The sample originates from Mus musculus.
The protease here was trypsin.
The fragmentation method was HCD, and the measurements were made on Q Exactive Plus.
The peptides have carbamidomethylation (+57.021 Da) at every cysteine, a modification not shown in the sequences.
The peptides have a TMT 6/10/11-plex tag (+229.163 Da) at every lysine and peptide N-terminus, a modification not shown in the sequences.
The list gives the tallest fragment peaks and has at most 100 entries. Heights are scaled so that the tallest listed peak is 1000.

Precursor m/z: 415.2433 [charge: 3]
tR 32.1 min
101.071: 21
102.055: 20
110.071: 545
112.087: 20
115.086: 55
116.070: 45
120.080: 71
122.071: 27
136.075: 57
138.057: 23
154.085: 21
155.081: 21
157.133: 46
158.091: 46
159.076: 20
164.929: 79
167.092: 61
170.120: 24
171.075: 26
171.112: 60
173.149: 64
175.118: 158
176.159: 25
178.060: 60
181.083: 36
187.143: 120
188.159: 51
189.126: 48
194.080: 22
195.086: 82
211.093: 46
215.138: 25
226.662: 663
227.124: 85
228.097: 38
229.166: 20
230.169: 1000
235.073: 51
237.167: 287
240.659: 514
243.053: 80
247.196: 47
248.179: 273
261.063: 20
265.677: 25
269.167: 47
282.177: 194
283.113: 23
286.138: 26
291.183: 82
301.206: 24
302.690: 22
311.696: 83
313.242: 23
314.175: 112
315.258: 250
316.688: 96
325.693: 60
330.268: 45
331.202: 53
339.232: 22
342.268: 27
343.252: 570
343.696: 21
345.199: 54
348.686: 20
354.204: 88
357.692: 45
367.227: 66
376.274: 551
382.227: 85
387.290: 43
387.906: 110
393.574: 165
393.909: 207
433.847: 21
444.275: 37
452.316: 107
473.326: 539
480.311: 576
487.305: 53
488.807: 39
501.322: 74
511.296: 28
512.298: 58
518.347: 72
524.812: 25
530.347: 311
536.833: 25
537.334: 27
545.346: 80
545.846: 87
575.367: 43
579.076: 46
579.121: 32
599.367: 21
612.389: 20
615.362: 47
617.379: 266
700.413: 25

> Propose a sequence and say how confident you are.
1. IHM(ox)SGPK, almost certain, 99%

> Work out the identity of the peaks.
  230.169 cleaved tag
  480.311 b2
  343.252 b1
  376.274 y1
  110.071 immonium H
  473.326 y2
  240.659 b2²⁺
  530.347 y3
  237.167 y2²⁺
  617.379 y4
  315.258 a1
  393.909 precursor-CH4SO³⁺
  314.175 b3²⁺
  452.316 a2
  235.073 M(ox)S internal
  357.692 b4²⁺
  700.413 y5-CH4SO
  265.677 y3²⁺
  155.081 GP internal
  599.367 y4-H2O
  348.686 b4-H2O²⁺